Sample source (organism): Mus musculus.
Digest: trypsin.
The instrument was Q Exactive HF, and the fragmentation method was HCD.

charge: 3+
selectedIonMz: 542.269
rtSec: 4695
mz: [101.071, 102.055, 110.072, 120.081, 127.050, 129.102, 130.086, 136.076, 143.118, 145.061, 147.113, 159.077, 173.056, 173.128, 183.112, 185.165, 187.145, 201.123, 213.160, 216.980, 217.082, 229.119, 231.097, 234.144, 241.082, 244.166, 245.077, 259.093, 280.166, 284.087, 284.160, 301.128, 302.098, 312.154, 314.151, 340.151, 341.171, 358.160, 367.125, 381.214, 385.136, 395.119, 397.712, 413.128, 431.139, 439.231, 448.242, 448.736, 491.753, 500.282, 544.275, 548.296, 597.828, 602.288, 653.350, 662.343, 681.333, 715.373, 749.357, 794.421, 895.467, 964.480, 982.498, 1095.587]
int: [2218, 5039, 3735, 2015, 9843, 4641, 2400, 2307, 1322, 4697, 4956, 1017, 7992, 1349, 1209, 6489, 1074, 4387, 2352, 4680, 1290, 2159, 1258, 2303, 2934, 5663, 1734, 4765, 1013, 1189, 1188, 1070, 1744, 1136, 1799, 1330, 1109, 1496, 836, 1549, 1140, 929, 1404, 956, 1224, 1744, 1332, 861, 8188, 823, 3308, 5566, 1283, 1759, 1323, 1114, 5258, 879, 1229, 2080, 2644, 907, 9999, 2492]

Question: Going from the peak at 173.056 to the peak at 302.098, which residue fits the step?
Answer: The residue mass of glutamate (E) is 129.043, which matches the gap of 129.042.

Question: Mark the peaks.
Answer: y1 +K = 147.113, y2 +S = 234.144, y3 +F = 381.214, y4 +Y = 544.275, y5 +H = 681.333, y5++ = 341.171, y6 +L = 794.421, y6++ = 397.712, y7 +T = 895.467, y7++ = 448.242, y8 +S = 982.498, y8++ = 491.753, y9 +I = 1095.587, y9++ = 548.296, y10++ +V = 597.828, y11++ +E = 662.343, b2 +GD = 173.056, b3 +E = 302.098, b4 +E = 431.139, y1-H2O = 129.102, y1-NH3 = 130.086, y7-H2O++ = 439.231, y8-H2O = 964.480, y11-H2O++ = 653.350, b3-H2O = 284.087, b4-H2O = 413.128, a2 = 145.061, int(IS-CO) = 173.128, int(IS-H2O) = 183.112, int(VI-CO) = 185.165, int(IS) = 201.123, int(VI) = 213.160, int(DE-CO) = 217.082, int(EV) = 229.119, int(EE-CO) = 231.097, int(EE-H2O) = 241.082, int(DE) = 245.077, int(EE) = 259.093, int(HY) = 301.128, int(EEV-H2O) = 340.151, int(EEV) = 358.160, immonium E = 102.055, immonium H = 110.072, immonium F = 120.081, immonium Y = 136.076

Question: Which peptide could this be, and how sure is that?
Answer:
  GDEEVISTLHYFSK (prob. 99%)

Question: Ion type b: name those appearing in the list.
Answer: b2, b3 and b4.